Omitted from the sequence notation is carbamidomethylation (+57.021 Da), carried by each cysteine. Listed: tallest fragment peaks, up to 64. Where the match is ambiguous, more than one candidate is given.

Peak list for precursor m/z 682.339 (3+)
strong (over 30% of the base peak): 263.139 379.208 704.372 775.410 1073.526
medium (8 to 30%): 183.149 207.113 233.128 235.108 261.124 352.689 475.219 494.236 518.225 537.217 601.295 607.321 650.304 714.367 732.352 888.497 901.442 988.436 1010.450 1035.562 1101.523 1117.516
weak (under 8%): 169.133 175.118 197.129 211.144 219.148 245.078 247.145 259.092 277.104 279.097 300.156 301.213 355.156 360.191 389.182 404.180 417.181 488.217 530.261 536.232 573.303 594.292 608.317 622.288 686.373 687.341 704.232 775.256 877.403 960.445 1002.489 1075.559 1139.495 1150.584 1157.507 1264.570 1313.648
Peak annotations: {"169.13": "PV-CO internal", "175.12": "y(1)", "183.15": "PI-CO internal", "197.13": "PV internal", "207.11": "a(2)", "211.14": "PI internal", "235.11": "b(2)", "263.14": "VY internal", "279.10": "YD internal", "352.69": "y(6)++", "360.19": "PVY internal", "379.21": "y(3)", "389.18": "b(4)-H2O", "475.22": "PVYD internal", "494.24": "y(4)", "518.23": "b(5)-H2O", "530.26": "PIDGF internal", "536.23": "b(5)", "607.32": "y(5)", "622.29": "PVYDF internal", "687.34": "y(6)-NH3", "704.37": "y(6)", "732.35": "b(7)", "775.41": "y(7)", "877.40": "b(8)-H2O", "888.50": "y(8)", "1010.45": "b(9)", "1035.56": "y(9)", "1139.50": "b(10)-H2O", "1150.58": "y(10)", "1157.51": "b(10)", "1313.65": "y(11)"}
Putative peptide: YAATEPVYDFIAPIDGFR
Certainty: 99%
PTMs: none
Chemical formula: C97H137N21O28
Calculated mass: 2043.9942 Da
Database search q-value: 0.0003
Protein match: Uncharacterized protein (PBR_1993, D8DWG0)
Residues: 164-181
Protein's organism: Segatella baroniae
Precursor neutral mass: 2043.995 Da

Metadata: The sample comes from Segatella baroniae B14. For digestion, trypsin was used. The fragmentation method was HCD, and the measurements were made on Q Exactive HF.